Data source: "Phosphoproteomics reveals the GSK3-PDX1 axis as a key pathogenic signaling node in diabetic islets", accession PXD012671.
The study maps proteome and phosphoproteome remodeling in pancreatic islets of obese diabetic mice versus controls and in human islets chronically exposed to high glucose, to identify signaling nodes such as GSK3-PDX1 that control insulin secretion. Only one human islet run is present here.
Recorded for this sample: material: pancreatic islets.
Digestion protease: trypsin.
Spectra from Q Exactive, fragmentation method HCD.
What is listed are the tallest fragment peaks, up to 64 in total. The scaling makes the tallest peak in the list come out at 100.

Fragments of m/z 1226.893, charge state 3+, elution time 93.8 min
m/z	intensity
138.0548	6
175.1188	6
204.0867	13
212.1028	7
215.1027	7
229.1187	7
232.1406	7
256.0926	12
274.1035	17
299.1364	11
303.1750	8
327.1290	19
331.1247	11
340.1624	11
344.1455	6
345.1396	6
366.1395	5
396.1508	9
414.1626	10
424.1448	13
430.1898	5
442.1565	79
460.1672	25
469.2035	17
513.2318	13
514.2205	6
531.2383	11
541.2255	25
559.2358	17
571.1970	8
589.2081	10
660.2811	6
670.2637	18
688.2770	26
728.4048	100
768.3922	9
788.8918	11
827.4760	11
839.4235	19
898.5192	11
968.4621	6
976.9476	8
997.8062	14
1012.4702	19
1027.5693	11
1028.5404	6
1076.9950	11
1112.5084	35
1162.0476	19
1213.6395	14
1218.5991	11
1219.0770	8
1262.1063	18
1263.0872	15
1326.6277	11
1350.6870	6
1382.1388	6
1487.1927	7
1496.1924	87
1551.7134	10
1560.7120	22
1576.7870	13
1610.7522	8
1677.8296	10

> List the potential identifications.
EGSADVEPNQESLVAEAC[Carbamidomethyl]DTPEHWEAVPQSLAGR
Certainty: 0.99

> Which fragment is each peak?
m/z 175.1188: y1
m/z 232.1406: y2
m/z 303.1750: y3
m/z 728.4048: y7
m/z 827.4760: y8
m/z 898.5192: y9
m/z 1027.5693: y10
m/z 1213.6395: y11
m/z 1350.6870: y12
m/z 1576.7870: y14
m/z 788.8918: y14++
m/z 1677.8296: y15
m/z 839.4235: y15++
m/z 976.9476: y17++
m/z 1012.4702: y18++
m/z 1076.9950: y19++
m/z 1112.5084: y20++
m/z 1162.0476: y21++
m/z 1218.5991: y22++
m/z 1262.1063: y23++
m/z 1326.6277: y24++
m/z 1496.1924: y27++
m/z 1560.7120: y28++
m/z 274.1035: b3
m/z 345.1396: b4
m/z 460.1672: b5
m/z 559.2358: b6
m/z 688.2770: b7
m/z 1382.1388: y25-NH3++
m/z 1487.1927: y27-H2O++
m/z 1551.7134: y28-H2O++
m/z 256.0926: b3-H2O
m/z 327.1290: b4-H2O
m/z 442.1565: b5-H2O
m/z 541.2255: b6-H2O
m/z 670.2637: b7-H2O
m/z 531.2383: a6
m/z 660.2811: a7
m/z 212.1028: int PN
m/z 215.1027: int DV
m/z 229.1187: int VE
m/z 331.1247: int GSAD
m/z 340.1624: int PNQ
m/z 344.1455: int DVE
m/z 469.2035: int EPNQ

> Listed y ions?
y1, y2, y3, y7, y8, y9, y10, y11, y12, y14, y15, y17, y18, y19, y20, y21, y22, y23, y24, y27 and y28.

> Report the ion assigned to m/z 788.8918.
You are looking at y14++ at m/z 788.8918, which corresponds to the last 14 residues (PEHWEAVPQSLAGR), charge 2+.

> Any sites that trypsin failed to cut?
No site was missed.